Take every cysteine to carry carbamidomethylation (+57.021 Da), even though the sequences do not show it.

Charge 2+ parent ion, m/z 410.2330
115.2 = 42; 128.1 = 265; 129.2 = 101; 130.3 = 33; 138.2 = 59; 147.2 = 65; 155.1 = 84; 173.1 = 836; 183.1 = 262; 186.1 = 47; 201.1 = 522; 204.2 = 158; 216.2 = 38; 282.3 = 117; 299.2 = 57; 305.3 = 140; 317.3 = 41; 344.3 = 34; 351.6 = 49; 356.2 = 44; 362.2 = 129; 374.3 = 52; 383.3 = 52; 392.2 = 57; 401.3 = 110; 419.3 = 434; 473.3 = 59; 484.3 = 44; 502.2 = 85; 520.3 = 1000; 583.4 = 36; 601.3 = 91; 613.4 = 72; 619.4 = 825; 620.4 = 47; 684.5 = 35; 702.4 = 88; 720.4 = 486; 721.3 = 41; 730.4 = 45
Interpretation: VTVTGGTGK
Chance of being right: 0.99
Also possible: n/a
Mods: none
Order taken from the database: none
Assignments: y1 at 147.2 | a2 at 173.1 | b2-H2O at 183.1 | y2-H2O at 186.1 | b2 at 201.1 | y2 at 204.2 | b3-H2O at 282.3 | y3 at 305.3 | y4-H2O at 344.3 | y4 at 362.2 | b4-H2O at 383.3 | y5 at 419.3 | y6-H2O at 502.2 | y6 at 520.3 | y7-H2O at 601.3 | y7 at 619.4 | y7+i at 620.4 | y8-H2O at 702.4 | y8 at 720.4 | y8+i at 721.3

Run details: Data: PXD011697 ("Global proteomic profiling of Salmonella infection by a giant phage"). Sample organism: Salmonella phage SPN3US. Conditions of this sample: material: cells; medium: M9CA medium with glucose. Protein cleavage by trypsin. The mass spectrometer was Orbitrap Fusion Lumos. Fragment tolerance: 0.5 m/z.